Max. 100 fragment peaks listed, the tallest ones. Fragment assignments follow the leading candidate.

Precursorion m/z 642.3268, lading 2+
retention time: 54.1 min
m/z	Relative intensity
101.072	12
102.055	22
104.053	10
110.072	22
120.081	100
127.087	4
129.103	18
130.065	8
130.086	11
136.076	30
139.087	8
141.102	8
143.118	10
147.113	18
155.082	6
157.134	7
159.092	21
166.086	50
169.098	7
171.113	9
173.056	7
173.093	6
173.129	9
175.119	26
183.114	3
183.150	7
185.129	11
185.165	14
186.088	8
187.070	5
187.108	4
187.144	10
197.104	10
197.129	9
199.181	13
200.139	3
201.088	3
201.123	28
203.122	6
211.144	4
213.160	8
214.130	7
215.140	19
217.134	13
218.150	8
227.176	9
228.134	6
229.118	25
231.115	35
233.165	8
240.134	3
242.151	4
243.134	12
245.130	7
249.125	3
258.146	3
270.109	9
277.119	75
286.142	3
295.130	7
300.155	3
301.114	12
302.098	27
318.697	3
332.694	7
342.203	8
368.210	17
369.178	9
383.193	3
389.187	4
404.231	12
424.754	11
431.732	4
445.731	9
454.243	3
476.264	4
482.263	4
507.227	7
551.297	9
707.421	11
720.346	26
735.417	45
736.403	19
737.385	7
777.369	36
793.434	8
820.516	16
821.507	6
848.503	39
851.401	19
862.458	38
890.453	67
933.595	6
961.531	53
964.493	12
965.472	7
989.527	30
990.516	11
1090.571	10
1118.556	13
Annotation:
y1 166.086
y2 295.130
b2 214.130
b6 720.346
b7 777.369
b7(2+) 389.187
b8 890.453
b8(2+) 445.731
b9 989.527
b10 1118.556
y2-H2O 277.119
b2-NH3 197.104
a8 862.458
a9 961.531
a10 1090.571
int. DGL 286.142
int. LVE 342.203
int. PFFD 507.227
imm(E) 102.055
imm(F) 120.081
Top hit: GRPFFDGLVEF, 99%
Modified residues: none; Calculated monoisotopic mass: 1282.6346 Da; Intensity explained: 39%; Cleavages seen: 6 of 10; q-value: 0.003; Measured neutral mass: 1282.639 Da; Cleavage: one end was not made by the enzyme; Order not fixed by the main ion series: G1-R2, P3-D6

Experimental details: Protein cleavage by trypsin. Analysis was carried out on Q Exactive.